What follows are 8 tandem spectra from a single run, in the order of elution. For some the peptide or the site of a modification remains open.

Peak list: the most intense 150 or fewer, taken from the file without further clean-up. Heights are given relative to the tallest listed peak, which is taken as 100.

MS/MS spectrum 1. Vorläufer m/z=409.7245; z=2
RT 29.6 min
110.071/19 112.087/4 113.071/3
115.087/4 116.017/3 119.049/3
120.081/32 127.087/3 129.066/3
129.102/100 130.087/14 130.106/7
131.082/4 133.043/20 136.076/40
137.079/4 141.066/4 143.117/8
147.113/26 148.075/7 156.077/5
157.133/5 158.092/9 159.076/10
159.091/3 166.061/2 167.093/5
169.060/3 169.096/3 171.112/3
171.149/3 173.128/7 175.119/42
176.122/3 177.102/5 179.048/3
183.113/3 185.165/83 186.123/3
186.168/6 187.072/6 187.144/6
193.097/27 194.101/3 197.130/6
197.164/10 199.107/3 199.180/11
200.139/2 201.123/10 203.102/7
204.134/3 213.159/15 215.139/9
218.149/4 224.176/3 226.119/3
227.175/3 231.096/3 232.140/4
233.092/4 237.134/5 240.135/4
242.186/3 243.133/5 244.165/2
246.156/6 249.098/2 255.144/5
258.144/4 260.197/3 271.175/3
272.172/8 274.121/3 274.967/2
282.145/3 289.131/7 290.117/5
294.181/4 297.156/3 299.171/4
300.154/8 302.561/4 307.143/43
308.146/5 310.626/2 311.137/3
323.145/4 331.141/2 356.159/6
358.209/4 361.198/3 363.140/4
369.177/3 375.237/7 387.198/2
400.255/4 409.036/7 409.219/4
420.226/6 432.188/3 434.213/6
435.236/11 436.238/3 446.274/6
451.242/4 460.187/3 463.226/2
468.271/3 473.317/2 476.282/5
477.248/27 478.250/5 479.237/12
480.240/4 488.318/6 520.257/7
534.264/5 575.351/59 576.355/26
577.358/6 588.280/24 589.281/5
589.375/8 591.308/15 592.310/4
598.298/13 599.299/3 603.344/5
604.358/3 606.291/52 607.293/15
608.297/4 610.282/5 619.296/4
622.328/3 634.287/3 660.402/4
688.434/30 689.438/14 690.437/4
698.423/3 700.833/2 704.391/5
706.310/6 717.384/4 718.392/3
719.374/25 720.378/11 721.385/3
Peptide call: VLEGLC[+57.0215]K
Match probability: 0.98
Runners-up: none found
Formula: C35H63N9O11S
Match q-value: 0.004
Explained peaks: 129.10 is y1-H2O | 130.09 is y1-NH3 | 130.11 is y1-H2O M+1 | 133.04 is Imm-C(cam) | 147.11 is y1 | 185.17 is a2 | 186.17 is a2 M+1 | 213.16 is b2 | 282.15 is int. LEG-H2O | 289.13 is y2-H2O | 290.12 is y2-NH3 | 300.15 is int. LEG | 307.14 is y2 | 308.15 is y2 M+1 | 331.14 is int. GLC[+57.0215] | 420.23 is y3 | 460.19 is int. EGLC[+57.0215] | 477.25 is y4 | 478.25 is y4 M+1 | 588.28 is y5-H2O | 589.28 is y5-H2O M+1 | 606.29 is y5 | 607.29 is y5 M+1 | 608.30 is y5 M+2 | 719.37 is y6 | 720.38 is y6 M+1 | 721.39 is y6 M+2

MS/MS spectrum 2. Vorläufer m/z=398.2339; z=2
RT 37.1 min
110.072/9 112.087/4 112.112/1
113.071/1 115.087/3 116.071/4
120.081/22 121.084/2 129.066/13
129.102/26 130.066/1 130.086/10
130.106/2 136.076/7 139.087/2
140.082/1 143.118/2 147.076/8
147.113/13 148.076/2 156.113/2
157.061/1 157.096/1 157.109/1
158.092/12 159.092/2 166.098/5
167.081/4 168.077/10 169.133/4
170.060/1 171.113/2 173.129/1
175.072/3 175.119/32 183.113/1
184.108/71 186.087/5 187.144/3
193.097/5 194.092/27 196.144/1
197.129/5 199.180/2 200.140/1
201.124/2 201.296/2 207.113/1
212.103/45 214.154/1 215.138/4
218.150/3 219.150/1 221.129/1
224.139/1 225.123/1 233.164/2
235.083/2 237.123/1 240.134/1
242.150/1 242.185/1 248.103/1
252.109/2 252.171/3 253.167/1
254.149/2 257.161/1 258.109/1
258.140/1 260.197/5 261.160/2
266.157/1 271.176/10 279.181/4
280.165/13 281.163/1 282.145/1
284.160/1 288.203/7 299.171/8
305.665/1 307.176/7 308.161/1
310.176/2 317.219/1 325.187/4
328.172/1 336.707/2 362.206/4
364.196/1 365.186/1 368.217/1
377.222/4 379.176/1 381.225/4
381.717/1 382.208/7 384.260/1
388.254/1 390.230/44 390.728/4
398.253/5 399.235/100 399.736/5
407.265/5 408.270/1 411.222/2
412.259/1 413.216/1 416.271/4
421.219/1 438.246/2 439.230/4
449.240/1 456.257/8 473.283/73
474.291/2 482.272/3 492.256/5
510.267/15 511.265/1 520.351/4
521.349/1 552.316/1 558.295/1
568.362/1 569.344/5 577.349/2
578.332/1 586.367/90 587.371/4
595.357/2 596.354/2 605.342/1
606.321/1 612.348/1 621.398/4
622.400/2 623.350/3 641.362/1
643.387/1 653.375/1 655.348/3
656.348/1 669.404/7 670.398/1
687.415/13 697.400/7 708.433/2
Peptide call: SSTLFIK
Match probability: 0.90
Runners-up: none found
Formula: C37H62N8O11
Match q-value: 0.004
Explained peaks: 120.08 is Imm-F | 121.08 is Imm-F M+1 | 129.10 is y1-H2O | 130.09 is y1-NH3 | 130.11 is y1-H2O M+1 | 147.08 is a2 | 147.11 is y1 | 157.06 is b2-H2O | 175.07 is b2 | 242.19 is y2-H2O | 258.11 is b3-H2O | 260.20 is y2 | 407.27 is y3 | 408.27 is y3 M+1 | 520.35 is y4 | 521.35 is y4 M+1 | 621.40 is y5 | 622.40 is y5 M+1 | 708.43 is y6

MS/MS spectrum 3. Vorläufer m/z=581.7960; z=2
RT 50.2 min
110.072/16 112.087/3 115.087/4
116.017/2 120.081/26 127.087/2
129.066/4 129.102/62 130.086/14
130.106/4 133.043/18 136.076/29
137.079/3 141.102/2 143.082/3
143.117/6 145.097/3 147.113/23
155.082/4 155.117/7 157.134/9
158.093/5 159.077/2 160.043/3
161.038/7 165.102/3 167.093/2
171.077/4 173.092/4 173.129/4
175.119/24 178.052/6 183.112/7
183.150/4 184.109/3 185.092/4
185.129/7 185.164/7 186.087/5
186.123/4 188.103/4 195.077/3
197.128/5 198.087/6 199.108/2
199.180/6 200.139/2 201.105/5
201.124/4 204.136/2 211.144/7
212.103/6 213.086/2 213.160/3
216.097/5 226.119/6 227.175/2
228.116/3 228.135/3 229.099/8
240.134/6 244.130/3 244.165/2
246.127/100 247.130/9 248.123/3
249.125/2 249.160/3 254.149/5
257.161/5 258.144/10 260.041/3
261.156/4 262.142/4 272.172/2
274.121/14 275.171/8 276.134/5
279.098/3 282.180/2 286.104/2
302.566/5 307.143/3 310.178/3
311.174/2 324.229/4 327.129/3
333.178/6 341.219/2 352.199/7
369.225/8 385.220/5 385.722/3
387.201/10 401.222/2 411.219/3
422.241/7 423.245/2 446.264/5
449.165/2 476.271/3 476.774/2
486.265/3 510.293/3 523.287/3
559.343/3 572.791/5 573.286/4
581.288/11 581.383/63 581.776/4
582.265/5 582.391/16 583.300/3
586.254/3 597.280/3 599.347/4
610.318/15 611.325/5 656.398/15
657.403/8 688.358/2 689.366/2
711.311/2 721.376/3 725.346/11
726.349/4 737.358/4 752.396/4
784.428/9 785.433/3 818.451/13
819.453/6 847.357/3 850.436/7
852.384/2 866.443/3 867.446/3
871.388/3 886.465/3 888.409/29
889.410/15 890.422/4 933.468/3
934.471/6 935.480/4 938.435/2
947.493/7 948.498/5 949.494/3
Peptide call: NTYGQLVPDR
Match probability: 0.75
Runners-up: none found
Explained peaks: 112.09 is Imm-R-NH3 | 136.08 is Imm-Y | 137.08 is Imm-Y M+1 | 158.09 is y1-NH3 | 175.12 is y1 | 188.10 is a2 | 198.09 is b2-H2O | 216.10 is b2 | 387.20 is y3 | 486.27 is y4 | 572.79 is precursor-H2O^2+ | 573.29 is precursor-NH3^2+ | 599.35 is y5 | 784.43 is y7 | 785.43 is y7 M+1 | 947.49 is y8 | 948.50 is y8 M+1 | 949.49 is y8 M+2
Likely co-fragmented peptide: C[+57.0215]IYDSTFQK, 2+, precursor 581.27. Ions: 147.11 is y1 | 274.12 is b2 | 275.17 is y2 | 422.24 is y3 | 523.29 is y4 | 610.32 is y5 | 725.35 is y6 | 888.41 is y7

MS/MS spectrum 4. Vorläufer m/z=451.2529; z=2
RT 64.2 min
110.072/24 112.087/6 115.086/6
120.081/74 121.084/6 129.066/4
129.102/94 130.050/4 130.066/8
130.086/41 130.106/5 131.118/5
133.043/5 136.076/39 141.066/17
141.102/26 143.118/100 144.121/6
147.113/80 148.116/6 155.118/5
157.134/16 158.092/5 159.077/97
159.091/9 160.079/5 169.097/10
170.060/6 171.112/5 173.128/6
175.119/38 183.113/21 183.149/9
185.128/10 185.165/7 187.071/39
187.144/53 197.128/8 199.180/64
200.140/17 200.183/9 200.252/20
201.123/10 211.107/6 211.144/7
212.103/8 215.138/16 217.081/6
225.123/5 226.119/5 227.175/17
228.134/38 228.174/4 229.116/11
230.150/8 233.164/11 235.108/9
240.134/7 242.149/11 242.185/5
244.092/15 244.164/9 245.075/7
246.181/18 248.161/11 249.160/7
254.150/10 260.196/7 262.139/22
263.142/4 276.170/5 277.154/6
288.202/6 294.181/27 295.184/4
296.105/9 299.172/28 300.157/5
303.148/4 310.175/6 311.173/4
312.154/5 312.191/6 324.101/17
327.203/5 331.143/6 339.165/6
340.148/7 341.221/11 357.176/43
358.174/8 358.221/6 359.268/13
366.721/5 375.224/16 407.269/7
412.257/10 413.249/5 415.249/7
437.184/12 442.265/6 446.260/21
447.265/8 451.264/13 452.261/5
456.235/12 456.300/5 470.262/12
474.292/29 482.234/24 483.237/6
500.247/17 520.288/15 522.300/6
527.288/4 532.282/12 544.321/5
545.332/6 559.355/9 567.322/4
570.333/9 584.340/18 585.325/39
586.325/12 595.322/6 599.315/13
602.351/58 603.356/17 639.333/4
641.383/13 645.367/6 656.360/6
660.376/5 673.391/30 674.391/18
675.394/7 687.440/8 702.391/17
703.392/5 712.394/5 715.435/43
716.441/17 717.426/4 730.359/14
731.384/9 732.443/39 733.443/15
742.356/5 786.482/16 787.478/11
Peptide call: DAIINDLK
Match probability: 0.85
Runners-up: none found
Formula: C39H68N10O14
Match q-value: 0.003
Explained peaks: 129.10 is y1-H2O | 130.09 is y1-NH3 | 147.11 is y1 | 148.12 is y1 M+1 | 159.08 is a2 | 160.08 is a2 M+1 | 187.07 is b2 | 242.19 is y2-H2O | 260.20 is y2 | 300.16 is b3 | 341.22 is int. IIN | 358.22 is y6^2+ | 375.22 is y3 | 412.26 is int. AIIN | 527.29 is b5 | 584.34 is y5-H2O | 585.33 is y5-NH3 | 586.33 is y5-NH3 M+1 | 602.35 is y5 | 603.36 is y5 M+1 | 715.44 is y6 | 716.44 is y6 M+1

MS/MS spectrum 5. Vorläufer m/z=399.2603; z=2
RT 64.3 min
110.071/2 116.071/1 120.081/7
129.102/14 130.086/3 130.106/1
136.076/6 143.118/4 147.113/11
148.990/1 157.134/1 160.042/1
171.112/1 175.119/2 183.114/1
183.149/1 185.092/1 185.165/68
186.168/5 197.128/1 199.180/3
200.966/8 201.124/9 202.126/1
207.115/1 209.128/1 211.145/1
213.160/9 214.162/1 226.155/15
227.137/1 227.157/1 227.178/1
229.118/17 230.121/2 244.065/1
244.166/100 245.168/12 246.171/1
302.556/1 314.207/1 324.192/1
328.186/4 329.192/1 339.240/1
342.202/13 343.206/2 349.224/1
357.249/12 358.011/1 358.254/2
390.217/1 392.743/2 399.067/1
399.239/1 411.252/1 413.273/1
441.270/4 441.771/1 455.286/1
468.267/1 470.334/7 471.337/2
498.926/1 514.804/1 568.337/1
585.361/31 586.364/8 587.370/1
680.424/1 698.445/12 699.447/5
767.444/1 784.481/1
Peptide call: VIDILPK
Match probability: 0.98
Runners-up: none found
Formula: C38H68N8O10
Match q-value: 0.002
Explained peaks: 129.10 is y1-H2O | 130.09 is y1-NH3 | 130.11 is y1-H2O M+1 | 147.11 is y1 | 183.15 is int. LP-CO | 185.17 is a2 | 186.17 is a2 M+1 | 201.12 is int. ID-CO | 202.13 is int. ID-CO M+1 | 211.15 is int. LP | 213.16 is b2 | 214.16 is b2 M+1 | 226.16 is y2-H2O | 227.14 is y2-NH3 | 227.16 is y2-H2O M+1 | 229.12 is int. ID | 230.12 is int. ID M+1 | 244.17 is y2 | 245.17 is y2 M+1 | 246.17 is y2 M+2 | 328.19 is b3 | 329.19 is b3 M+1 | 339.24 is y3-H2O | 342.20 is int. IDI | 343.21 is int. IDI M+1 | 357.25 is y3 | 358.25 is y3 M+1 | 413.27 is a4 | 441.27 is b4 | 455.29 is int. IDIL | 470.33 is y4 | 471.34 is y4 M+1 | 568.34 is y5-NH3 | 585.36 is y5 | 586.36 is y5 M+1 | 587.37 is y5 M+2 | 698.45 is y6 | 699.45 is y6 M+1

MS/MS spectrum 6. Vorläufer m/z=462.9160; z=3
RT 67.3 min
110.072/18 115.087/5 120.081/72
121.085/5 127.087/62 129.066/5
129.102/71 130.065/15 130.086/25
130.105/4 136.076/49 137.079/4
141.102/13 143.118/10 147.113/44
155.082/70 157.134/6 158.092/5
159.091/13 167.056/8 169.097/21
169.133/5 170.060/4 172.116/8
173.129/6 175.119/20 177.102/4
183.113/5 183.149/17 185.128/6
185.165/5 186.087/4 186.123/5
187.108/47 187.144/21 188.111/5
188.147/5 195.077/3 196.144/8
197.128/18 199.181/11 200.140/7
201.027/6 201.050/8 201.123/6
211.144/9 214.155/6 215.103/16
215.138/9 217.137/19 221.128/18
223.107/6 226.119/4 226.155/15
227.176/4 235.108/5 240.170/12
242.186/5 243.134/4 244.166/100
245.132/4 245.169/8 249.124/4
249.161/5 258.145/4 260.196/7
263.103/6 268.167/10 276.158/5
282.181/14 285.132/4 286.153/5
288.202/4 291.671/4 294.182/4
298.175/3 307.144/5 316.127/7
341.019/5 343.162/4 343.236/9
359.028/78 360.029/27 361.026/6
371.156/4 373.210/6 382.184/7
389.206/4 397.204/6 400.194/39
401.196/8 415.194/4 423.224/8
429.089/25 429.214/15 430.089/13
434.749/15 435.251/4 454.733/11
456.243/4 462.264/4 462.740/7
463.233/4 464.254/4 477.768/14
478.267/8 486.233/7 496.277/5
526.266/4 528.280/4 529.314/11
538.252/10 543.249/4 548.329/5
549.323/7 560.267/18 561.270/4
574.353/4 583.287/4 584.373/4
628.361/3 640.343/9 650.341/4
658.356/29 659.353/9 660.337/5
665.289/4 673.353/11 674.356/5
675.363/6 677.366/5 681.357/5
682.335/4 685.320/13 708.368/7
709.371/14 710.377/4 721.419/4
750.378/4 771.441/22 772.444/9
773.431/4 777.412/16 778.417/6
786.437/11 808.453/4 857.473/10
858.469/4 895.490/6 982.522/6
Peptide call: no confident match
Several fragments fit a peptide of similar m/z: GPIEWVPK, 2+, precursor 463.26. Ions: 147.11 is y1 | 155.08 is b2 | 244.17 is y2 | 268.17 is b3 | 343.24 is y3 | 529.31 is y4 | 583.29 is b5 | 658.36 is y5 | 771.44 is y6

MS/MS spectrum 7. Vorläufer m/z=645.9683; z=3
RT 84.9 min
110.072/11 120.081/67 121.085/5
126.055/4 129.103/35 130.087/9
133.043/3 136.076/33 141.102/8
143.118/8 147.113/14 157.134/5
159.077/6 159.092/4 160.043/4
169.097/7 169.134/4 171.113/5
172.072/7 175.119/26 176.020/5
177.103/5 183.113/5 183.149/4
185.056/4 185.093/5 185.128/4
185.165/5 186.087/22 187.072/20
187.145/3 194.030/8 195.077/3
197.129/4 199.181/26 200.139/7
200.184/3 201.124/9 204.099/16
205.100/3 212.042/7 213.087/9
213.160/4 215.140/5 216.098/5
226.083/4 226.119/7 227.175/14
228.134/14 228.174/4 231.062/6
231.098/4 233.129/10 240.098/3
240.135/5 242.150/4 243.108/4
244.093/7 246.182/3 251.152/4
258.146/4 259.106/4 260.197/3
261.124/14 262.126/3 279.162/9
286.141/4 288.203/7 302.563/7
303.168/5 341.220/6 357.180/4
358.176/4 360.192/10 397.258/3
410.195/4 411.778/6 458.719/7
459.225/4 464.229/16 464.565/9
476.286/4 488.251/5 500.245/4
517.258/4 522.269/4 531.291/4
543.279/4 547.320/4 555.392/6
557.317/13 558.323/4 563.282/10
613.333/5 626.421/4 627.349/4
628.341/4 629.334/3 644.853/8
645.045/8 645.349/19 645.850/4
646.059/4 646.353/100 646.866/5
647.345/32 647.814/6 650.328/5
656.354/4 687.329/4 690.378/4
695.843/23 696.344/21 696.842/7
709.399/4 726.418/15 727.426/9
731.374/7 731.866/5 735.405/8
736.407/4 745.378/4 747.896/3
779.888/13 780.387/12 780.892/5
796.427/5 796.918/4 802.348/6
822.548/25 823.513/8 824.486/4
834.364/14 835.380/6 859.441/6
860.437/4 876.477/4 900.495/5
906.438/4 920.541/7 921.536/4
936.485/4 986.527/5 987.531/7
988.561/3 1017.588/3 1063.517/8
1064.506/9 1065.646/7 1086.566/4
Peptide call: DDFPAPPYPYTDPERR
Match probability: 0.80
Runners-up: none found
Explained peaks: 120.08 is Imm-F | 121.09 is Imm-F M+1 | 136.08 is Imm-Y | 175.12 is y1 | 231.06 is b2 | 279.16 is y4^2+ | 358.18 is int. PPY | 517.26 is y8^2+ | 557.32 is y4 | 558.32 is y4 M+1 | 687.33 is y11-NH3^2+ | 695.84 is y11^2+ | 696.34 is y11^2+ M+1 | 696.84 is y11^2+ M+2 | 779.89 is y13^2+ | 780.39 is y13^2+ M+1 | 780.89 is y13^2+ M+2

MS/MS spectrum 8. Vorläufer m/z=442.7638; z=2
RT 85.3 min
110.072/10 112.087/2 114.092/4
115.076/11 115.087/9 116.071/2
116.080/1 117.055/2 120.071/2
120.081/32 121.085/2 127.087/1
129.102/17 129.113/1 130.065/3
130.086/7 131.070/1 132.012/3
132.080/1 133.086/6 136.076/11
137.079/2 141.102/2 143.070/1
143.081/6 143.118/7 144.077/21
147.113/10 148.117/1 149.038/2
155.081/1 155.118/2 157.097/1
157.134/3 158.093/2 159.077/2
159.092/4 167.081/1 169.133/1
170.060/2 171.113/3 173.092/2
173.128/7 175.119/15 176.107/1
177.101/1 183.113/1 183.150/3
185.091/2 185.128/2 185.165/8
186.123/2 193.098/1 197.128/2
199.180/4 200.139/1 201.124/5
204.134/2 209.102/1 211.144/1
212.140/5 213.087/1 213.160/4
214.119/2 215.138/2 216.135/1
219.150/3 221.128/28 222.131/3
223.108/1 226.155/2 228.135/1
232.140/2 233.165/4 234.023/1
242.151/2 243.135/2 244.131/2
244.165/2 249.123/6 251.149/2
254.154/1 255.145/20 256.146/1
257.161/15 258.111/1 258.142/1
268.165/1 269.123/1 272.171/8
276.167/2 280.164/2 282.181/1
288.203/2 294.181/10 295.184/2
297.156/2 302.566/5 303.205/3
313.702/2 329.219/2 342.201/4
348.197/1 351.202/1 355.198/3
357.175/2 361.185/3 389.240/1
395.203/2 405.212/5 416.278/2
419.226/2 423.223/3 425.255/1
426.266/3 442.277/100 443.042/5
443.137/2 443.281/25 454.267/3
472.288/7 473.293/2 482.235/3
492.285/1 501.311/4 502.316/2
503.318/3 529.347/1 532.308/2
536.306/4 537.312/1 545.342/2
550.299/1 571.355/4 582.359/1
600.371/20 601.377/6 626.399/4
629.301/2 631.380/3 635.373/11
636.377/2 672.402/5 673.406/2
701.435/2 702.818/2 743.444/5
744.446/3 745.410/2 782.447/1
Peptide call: unidentified

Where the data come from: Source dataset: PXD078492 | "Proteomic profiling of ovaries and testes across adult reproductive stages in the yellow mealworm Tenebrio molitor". The sample analysed here came from Tenebrio molitor. The study profiles the proteomes of adult yellow mealworm gonads to follow reproductive ageing. Ovaries and testes were taken from one eclosion cohort at 1, 20 and 50 days after eclosion: newly emerged adults, peak oviposition and post-peak. The sample: material: ovary; time: 1 days post-eclosion. Protein cleavage by trypsin. Instrument: Q Exactive HF (fragmentation by HCD).